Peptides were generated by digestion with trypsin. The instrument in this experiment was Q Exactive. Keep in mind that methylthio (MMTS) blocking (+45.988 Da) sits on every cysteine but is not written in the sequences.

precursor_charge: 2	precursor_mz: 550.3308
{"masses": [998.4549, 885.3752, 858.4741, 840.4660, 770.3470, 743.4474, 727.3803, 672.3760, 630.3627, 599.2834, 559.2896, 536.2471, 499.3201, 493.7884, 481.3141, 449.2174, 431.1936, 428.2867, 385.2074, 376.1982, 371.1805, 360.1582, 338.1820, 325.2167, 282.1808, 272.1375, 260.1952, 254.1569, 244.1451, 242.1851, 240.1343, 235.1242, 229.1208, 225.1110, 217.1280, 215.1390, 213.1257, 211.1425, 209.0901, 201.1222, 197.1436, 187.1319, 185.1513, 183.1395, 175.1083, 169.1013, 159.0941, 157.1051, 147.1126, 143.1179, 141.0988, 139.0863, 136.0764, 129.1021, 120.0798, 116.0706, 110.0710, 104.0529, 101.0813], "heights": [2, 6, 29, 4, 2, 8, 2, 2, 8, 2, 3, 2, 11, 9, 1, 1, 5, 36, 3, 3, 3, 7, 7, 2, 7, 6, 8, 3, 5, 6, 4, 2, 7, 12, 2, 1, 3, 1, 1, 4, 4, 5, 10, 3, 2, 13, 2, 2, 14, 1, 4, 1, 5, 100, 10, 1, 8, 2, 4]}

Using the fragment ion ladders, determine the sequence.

Converting the precursor at m/z 550.3308 (2+) to neutral mass gives 1098.647 Da.

y ladder as read from the C-terminus, with water plus a proton (19.018) as the base:
y1 147.1126: +128.0948 = K
y2 260.1952: +113.0826 = L/I
y4 428.2867: +168.0915 = possibly A + P (order not shown)
y5 499.3201: +71.0334 = A
y6 630.3627: +131.0426 = M
y7 743.4474: +113.0847 = L/I
y8 858.4741: +115.0267 = D
Going from the last y ion to the whole peptide (MH+): 241.18 = possibly K + L/I (order not shown)

b series read N-terminus first; origin at a proton (1.007):
b2 242.1851: +241.1778 = possibly K + L/I (order not shown)
b ion 672.3760: +430.1909 = a stretch of undetermined residues
b ion 840.4660: +168.0900 = possibly A + P (order not shown)
Step from the final b ion to the whole peptide (MH+ - H2O): 241.18 = possibly K + L/I (order not shown)

Result: (241.1778 Da)DLMA(168.0900 Da)LK, incomplete where a mass is shown. L is written for L/I.

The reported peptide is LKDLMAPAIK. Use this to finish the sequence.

LK weighs 241.179, for the gap of 241.1778.
PA weighs 168.090, for the gap of 168.0900.
Whole peptide: calculated 1098.647 Da, measured 1098.647.

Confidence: 99%
Labelled peaks:
147.1126: y1
260.1952: y2
428.2867: y4
499.3201: y5
630.3627: y6
743.4474: y7
858.4741: y8
493.7884: y9++
242.1851: b2
672.3760: b6
840.4660: b8
129.1021: y1-H2O
240.1343: APA internal
282.1808: PAI internal
360.1582: DLM internal
431.1936: DLMA internal
104.0529: imm(M)